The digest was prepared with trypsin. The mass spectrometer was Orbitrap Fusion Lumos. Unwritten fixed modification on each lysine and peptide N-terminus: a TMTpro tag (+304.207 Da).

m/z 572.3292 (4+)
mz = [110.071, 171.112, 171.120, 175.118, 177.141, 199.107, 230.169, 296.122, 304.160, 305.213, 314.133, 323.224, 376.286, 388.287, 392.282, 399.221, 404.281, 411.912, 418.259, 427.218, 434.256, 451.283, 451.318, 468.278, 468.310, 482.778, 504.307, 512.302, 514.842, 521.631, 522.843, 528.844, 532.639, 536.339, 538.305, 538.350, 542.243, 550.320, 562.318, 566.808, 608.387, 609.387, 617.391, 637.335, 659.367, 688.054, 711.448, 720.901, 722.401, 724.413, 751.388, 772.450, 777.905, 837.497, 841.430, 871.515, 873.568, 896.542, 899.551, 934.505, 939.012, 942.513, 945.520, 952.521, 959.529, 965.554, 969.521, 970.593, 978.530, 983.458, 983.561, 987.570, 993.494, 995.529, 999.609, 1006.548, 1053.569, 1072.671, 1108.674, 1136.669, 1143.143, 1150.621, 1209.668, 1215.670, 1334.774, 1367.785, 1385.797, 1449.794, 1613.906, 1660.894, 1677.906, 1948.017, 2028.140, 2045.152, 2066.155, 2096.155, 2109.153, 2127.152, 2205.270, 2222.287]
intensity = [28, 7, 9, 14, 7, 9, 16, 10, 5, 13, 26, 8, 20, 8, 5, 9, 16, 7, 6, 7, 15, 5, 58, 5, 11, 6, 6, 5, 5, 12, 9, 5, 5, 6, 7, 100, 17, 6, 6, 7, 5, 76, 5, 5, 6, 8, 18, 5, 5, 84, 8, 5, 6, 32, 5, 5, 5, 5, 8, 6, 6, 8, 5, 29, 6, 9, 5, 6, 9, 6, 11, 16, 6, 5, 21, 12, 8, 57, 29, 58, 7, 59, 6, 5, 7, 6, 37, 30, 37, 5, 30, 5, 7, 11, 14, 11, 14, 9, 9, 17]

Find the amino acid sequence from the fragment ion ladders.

The precursor ion (m/z 572.3292, charge 4+) has a neutral mass of 2285.288 Da.

Series: y; read from: C-terminus; start: water plus a proton (19.018):
y1 451.318: +432.300 = K(+304.21)
y2 538.350: +87.032 = S
y3 609.387: +71.037 = A
y4 724.413: +115.026 = D
y5 837.497: +113.084 = L/I
y6 952.521: +115.024 = D
y7 1053.569: +101.048 = T
y8 1150.621: +97.052 = P
Step from the final y ion to the whole peptide (MH+): 1135.67 = residues left unassigned

Stepping through the b ions from the N-terminus, beginning from a proton (1.007):
b1 404.281: +403.274 = V with the terminal +304.21
b(n) 999.609: +595.328 = residues left unassigned
b(n) 1136.669: +137.060 = H
b(n) 1334.774: +198.105 = a gap consistent with P + T
b(n) 1449.794: +115.020 = D
b(n) 1677.906: +228.112 = a gap consistent with D + L/I, or E + V, or M + P
Delta (MH+ - H2O - last b): 590.38 = residues left unassigned

Together the steps give V(595.328 Da)HPTDLDASK, with each open stretch written as its mass. Read L as L or I.

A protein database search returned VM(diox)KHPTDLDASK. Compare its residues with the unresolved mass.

595.328 Da is M(diox)K(tmtpro), whose residues add up to 595.332.
The whole peptide comes to 2285.287 Da, against 2285.288 measured.

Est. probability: 90%
Peak identities:
451.318	y1
538.350	y2
609.387	y3
724.413	y4
837.497	y5
952.521	y6
1053.569	y7
1150.621	y8
404.281	b1
999.609	b3
1136.669	b4
411.912	b5 3+
1334.774	b6
1449.794	b7
521.631	b8 3+
1677.906	b9
934.505	y6-H2O
566.808	y8-H2O 2+
376.286	a1
1108.674	a4
171.112	internal PT-CO
199.107	internal PT
296.122	internal PTD-H2O
314.133	internal PTD
427.218	internal PTDL
542.243	internal PTDLD
110.071	immonium H
305.213	intact tag